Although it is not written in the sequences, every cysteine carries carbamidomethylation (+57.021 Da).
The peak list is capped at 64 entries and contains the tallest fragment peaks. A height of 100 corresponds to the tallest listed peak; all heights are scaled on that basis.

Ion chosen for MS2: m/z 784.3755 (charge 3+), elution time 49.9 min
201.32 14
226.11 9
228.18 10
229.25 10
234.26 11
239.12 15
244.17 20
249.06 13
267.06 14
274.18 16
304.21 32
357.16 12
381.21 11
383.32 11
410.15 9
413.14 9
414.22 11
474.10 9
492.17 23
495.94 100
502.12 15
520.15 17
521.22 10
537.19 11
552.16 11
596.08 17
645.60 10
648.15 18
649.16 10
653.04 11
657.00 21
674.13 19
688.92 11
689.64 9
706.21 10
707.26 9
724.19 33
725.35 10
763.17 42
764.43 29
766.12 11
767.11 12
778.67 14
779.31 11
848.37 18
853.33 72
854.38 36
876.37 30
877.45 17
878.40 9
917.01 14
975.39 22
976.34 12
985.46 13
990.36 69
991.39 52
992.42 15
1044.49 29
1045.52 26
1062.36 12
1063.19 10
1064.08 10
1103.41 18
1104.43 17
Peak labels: 304.21 is y2, 596.08 is y4, 724.19 is y5, 853.33 is y6, 990.36 is y7, 495.94 is y7(2+), 1103.41 is y8, 552.16 is y8(2+), 688.92 is y10(2+), 520.15 is b5, 648.15 is b6, 763.17 is b7, 876.37 is b8, 975.39 is b9, 1062.36 is b10, 706.21 is y5-H2O, 502.12 is b5-H2O, 492.17 is a5, 848.37 is a8, 649.16 is b6 iso1, 725.35 is y5 iso1, 854.38 is y6 iso1, 877.45 is b8 iso1, 976.34 is b9 iso1, 991.39 is y7 iso1, 1063.19 is b10 iso1
Leading candidate: (-17.03)-QGLTHQDIVSWIHEQYEER
Match confidence: 0.99
Chemical formula: C104H151N29O34
Calculated mass: 2350.0978 Da
Precursor mass error: +2.9 ppm
Intensity explained: 58%
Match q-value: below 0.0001

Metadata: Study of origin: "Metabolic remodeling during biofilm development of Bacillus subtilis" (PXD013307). Sampled organism(s): Bacillus subtilis subsp. subtilis NCIB 3610 = ATCC 6051 = DSM 10. Recorded for this sample: strain: NCIB 3610; material: pellicle biofilm cells; time: 32 h. Digestion protease: trypsin. Precursors were fragmented using HCD. Fragment tolerance: 0.5 m/z.